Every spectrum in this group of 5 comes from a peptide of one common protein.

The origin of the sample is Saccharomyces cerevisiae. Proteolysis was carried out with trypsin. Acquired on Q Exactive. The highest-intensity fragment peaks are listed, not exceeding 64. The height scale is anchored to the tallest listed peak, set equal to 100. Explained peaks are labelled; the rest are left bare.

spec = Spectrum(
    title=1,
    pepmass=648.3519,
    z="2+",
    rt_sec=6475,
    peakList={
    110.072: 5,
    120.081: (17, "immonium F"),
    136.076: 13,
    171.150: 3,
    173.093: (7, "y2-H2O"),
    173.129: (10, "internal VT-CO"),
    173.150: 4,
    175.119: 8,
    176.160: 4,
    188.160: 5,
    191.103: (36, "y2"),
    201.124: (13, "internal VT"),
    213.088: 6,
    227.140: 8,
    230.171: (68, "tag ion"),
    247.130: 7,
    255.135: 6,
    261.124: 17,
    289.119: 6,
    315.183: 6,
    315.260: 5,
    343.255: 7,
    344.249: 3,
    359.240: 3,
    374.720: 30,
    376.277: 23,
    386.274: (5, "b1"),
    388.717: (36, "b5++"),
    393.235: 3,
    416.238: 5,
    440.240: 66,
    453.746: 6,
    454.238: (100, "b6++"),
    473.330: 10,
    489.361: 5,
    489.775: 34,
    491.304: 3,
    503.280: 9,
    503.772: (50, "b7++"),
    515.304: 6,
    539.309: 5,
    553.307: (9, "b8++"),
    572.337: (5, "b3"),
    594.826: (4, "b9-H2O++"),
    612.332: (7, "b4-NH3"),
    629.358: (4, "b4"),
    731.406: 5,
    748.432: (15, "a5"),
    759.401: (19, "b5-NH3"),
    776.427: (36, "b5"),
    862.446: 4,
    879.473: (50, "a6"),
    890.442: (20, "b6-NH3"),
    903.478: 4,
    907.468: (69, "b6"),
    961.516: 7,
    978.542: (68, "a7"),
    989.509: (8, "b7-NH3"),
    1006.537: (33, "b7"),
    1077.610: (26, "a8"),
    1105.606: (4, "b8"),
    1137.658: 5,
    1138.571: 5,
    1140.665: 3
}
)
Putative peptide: [TMT6plex]-RGEGFMVVTA, 99%

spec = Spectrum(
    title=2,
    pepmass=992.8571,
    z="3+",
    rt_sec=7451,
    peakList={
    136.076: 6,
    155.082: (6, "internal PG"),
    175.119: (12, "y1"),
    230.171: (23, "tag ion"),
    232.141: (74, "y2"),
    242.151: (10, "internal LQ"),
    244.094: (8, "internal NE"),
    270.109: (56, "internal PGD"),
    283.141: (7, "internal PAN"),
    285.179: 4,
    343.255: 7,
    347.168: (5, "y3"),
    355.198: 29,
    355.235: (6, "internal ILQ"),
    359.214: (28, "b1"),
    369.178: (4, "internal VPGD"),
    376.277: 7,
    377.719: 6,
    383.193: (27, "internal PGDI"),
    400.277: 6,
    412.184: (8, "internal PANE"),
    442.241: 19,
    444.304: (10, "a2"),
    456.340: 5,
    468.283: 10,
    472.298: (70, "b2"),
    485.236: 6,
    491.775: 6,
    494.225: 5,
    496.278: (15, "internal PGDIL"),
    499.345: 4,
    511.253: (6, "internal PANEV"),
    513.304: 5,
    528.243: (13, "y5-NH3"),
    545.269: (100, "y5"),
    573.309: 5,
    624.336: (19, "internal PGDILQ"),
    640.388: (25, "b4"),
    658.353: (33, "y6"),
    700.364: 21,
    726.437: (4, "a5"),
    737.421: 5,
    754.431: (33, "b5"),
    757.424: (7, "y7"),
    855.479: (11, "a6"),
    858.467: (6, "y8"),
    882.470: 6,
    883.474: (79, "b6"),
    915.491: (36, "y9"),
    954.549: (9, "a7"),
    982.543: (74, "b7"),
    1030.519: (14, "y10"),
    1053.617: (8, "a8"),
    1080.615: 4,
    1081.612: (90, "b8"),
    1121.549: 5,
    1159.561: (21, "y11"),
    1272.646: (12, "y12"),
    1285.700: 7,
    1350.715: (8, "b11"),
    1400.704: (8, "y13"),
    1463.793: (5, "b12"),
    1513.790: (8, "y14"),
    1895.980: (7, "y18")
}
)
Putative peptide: [TMT6plex]-EIPANEVVPGDILQLEDGTVIPTDGR, 99%

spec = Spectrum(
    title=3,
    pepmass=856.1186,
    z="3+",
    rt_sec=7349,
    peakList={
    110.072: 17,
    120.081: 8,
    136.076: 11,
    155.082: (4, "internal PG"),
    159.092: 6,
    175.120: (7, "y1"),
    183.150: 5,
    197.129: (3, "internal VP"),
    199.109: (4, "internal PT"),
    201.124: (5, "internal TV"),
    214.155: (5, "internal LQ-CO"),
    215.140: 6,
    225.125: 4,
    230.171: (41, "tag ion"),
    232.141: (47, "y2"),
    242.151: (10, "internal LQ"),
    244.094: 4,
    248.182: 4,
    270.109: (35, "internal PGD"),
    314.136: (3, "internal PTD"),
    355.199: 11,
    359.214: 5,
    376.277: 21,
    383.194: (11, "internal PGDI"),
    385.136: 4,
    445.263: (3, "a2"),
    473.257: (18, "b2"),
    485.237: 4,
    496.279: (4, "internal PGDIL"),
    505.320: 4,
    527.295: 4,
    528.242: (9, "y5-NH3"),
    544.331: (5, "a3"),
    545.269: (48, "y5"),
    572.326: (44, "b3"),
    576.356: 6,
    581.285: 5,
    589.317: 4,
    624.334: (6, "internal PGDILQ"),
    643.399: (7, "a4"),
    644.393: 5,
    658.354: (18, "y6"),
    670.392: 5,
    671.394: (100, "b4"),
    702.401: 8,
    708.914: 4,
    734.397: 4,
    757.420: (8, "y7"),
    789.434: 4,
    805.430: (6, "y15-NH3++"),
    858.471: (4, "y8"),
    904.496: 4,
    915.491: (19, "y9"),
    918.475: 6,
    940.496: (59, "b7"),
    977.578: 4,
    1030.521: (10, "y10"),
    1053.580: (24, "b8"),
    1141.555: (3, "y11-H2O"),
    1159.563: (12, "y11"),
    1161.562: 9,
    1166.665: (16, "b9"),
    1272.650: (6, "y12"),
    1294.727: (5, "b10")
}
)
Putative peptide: [TMT6plex]-NEVVPGDILQLEDGTVIPTDGR, 99%

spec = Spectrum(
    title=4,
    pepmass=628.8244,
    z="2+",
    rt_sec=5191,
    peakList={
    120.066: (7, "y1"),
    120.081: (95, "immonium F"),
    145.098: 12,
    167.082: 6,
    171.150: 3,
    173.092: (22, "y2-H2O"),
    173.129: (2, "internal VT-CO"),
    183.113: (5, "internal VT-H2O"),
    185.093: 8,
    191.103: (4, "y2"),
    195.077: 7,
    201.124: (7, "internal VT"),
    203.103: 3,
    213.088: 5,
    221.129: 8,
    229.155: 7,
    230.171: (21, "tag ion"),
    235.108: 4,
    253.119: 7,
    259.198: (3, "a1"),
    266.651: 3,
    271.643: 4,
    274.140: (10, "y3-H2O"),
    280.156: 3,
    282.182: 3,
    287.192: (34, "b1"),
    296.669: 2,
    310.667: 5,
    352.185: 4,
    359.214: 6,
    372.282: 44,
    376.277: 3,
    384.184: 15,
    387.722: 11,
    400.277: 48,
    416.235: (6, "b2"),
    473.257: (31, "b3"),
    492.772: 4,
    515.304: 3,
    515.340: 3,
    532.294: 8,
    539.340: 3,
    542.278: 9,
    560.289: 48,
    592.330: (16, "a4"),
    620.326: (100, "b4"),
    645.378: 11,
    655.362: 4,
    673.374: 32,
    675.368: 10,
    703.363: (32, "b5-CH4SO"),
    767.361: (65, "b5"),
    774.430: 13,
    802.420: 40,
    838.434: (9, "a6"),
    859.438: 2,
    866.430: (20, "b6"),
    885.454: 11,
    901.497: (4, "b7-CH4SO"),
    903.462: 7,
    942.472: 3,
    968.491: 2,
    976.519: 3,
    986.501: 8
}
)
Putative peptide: [TMT6plex]-GEGFM[Oxidation]VVTAT, 99%

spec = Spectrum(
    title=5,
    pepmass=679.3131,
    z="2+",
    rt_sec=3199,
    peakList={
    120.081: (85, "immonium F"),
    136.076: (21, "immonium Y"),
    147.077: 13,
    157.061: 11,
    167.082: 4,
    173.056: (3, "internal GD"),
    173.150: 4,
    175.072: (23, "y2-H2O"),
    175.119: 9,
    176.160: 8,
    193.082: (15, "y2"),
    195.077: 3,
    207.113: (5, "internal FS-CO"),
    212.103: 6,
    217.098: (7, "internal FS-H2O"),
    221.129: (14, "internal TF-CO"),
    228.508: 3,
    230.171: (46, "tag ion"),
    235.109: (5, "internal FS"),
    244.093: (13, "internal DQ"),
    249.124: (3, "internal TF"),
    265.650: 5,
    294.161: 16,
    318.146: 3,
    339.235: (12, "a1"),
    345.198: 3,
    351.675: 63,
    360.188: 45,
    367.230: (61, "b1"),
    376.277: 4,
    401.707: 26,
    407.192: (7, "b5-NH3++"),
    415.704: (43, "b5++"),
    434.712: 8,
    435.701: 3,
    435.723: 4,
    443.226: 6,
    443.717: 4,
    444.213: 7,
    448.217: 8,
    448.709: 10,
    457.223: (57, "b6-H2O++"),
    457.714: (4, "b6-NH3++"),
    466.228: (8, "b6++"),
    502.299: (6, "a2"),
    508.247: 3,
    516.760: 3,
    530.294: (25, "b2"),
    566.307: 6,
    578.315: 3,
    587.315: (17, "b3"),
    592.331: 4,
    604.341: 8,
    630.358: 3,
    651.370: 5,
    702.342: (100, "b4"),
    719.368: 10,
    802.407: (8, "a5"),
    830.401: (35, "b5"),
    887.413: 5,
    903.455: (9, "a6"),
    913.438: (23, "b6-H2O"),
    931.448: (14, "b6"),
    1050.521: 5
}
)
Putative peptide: [TMT6plex]-HYGDQTFSSS, 99%

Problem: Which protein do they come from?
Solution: Plasma membrane ATPase 1 (PMA1, P05030).

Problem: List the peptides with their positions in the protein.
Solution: EIPANEVVPGDILQLEDGTVIPTDGR (190-215), NEVVPGDILQLEDGTVIPTDGR (194-215), HYGDQTFSSS (240-249), RGEGFMVVTA (253-262), GEGFMVVTAT (254-263).

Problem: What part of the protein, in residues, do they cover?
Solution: Coverage 5% (47/918 residues).